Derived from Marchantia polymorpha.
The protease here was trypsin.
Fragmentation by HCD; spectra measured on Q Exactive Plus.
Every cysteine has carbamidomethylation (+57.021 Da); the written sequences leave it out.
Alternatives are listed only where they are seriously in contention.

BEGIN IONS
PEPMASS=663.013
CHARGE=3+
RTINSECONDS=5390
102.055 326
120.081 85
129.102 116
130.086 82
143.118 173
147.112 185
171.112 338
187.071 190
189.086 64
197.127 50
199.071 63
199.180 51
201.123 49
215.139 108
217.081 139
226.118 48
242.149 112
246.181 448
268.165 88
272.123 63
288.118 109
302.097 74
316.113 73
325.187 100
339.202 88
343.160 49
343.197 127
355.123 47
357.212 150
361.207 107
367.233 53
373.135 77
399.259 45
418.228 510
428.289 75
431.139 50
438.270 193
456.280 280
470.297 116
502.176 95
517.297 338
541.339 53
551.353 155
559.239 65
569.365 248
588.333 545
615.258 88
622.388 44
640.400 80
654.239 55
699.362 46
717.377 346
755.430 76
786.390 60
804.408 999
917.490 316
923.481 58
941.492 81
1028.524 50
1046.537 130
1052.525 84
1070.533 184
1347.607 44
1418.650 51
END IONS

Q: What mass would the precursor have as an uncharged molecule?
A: Applying (m/z − 1.00728) × 3 yields 1986.017 Da.

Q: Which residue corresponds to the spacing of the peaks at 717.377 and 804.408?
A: The residue mass of serine (S) is 87.032, which matches the gap of 87.031.

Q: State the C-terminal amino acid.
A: That is lysine (K).

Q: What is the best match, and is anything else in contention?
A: VAATLIADGEELSEAVGDVK [99%]

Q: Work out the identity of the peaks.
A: 102.055 is E immonium | 129.102 is y1-H2O | 130.086 is y1-NH3 | 143.118 is a2 | 147.112 is y1 | 171.112 is b2 | 187.071 is internal AD | 189.086 is internal SE-CO | 197.127 is internal TL-H2O | 199.071 is internal SE-H2O | 201.123 is internal LS | 215.139 is internal TL | 217.081 is internal SE | 242.149 is b3 | 246.181 is y2 | 272.123 is internal VGD | 288.118 is internal SEA | 302.097 is internal DGE | 316.113 is internal GEE | 325.187 is b4-H2O | 343.160 is internal AVGD | 343.197 is b4 | 357.212 is internal AATL | 361.207 is y3 | 373.135 is internal ADGE | 399.259 is internal ATLI | 418.228 is y4 | 431.139 is internal DGEE | 438.270 is b5-H2O | 456.280 is b5 | 517.297 is y5 | 551.353 is b6-H2O | 569.365 is b6 | 588.333 is y6 | 622.388 is b7-H2O | 640.400 is b7 | 699.362 is y7-H2O | 717.377 is y7 | 755.430 is b8 | 786.390 is y8-H2O | 804.408 is y8 | 917.490 is y9 | 923.481 is b10-H2O | 941.492 is b10 | 1028.524 is y10-H2O | 1046.537 is y10 | 1052.525 is b11-H2O | 1070.533 is b11 | 1418.650 is y14

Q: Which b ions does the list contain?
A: b2, b3, b4, b5, b6, b7, b8, b10 and b11.